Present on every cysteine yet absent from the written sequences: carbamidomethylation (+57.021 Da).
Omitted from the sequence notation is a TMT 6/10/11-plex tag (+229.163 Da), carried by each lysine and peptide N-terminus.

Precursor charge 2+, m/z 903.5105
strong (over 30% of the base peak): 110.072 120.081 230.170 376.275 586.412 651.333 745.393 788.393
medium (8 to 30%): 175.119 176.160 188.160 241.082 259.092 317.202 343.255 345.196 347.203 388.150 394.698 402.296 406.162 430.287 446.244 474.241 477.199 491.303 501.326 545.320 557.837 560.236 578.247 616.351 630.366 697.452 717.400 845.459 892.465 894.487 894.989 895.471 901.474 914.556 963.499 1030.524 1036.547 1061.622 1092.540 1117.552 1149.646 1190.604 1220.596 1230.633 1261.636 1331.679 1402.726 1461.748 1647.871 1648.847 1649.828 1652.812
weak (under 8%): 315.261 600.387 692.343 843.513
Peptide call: SLAEDFAEQPIK
Estimated probability: 99%
Not ruled out: none close
Modified residues: only the fixed ones
Molecular formula: C76[13C]8H134N16[15N]2O25
Precursor mass error: +4.9 ppm
Cleavages seen: 10 of 11
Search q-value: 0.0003
Source protein: Hypoxia up-regulated protein 1 (HYOU1, Q9Y4L1)
Position in protein: 159-170
Species: Homo sapiens
Order not shown by the fragments: P10-I11
Fragment annotation: 376.275 [y1] | 586.412 [y3] | 843.513 [y5] | 914.556 [y6] | 1061.622 [y7] | 317.202 [b1] | 430.287 [b2] | 501.326 [b3] | 630.366 [b4] | 745.393 [b5] | 892.465 [b6] | 963.499 [b7] | 1092.540 [b8] | 1220.596 [b9] | 717.400 [a5] | 894.989 [prec-NH3++] | 120.081 [imm. F] | 230.170 [intact tag]

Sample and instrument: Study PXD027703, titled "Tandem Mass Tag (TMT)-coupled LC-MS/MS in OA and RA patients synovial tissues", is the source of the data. The biological material was derived from Homo sapiens. Conditions of this sample: run type: fraction series; material: synovial tissue; mixed groups: rheumatoid arthritis pools and osteoarthritis pools; extract: high pH reversed-phase peptide fraction. Digestion was done with trypsin. Which instrument and fragmentation? Q Exactive and HCD.